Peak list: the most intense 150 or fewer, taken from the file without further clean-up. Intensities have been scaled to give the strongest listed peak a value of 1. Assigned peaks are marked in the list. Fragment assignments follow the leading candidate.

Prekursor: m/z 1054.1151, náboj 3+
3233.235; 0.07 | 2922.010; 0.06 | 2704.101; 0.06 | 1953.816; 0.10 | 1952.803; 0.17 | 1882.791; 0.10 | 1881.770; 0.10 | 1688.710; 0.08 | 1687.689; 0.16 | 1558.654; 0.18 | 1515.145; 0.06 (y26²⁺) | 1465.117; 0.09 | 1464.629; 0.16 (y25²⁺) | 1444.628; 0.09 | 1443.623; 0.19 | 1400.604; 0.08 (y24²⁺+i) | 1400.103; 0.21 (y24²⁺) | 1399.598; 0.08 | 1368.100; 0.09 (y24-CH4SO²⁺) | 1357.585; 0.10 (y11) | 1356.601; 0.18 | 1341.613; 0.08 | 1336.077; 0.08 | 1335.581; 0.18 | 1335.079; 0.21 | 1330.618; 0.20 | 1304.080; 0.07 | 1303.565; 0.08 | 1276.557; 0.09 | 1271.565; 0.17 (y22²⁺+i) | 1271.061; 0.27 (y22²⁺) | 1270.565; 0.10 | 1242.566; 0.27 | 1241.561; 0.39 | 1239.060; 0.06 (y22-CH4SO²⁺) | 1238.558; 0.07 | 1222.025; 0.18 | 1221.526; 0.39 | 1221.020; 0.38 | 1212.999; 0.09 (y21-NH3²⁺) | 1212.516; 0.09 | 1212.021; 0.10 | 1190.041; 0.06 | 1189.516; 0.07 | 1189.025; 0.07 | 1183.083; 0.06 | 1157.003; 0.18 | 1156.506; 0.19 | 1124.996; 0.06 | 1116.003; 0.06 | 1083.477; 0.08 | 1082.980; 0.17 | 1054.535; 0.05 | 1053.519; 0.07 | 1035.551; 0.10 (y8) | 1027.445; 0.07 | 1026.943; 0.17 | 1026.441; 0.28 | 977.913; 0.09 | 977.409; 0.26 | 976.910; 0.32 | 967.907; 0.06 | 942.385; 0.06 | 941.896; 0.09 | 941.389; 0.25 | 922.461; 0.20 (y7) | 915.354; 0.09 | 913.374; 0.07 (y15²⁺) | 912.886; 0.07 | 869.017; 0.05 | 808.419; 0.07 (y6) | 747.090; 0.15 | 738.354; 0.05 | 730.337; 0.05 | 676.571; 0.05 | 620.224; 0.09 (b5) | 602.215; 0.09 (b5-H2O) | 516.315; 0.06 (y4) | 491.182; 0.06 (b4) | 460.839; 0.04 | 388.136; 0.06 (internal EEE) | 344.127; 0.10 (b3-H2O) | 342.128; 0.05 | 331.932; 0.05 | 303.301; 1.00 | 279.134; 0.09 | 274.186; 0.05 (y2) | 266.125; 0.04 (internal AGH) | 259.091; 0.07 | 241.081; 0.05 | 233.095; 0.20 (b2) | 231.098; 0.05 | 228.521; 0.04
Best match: MTEEEVEM(+15.99)LVAGHEDSNGC(+47.98)INYEELVR, probability 35%

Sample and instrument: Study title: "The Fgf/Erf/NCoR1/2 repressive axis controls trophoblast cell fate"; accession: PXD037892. The sample comes from Mus musculus. The digest was prepared with trypsin. Peptide fragmentation: HCD.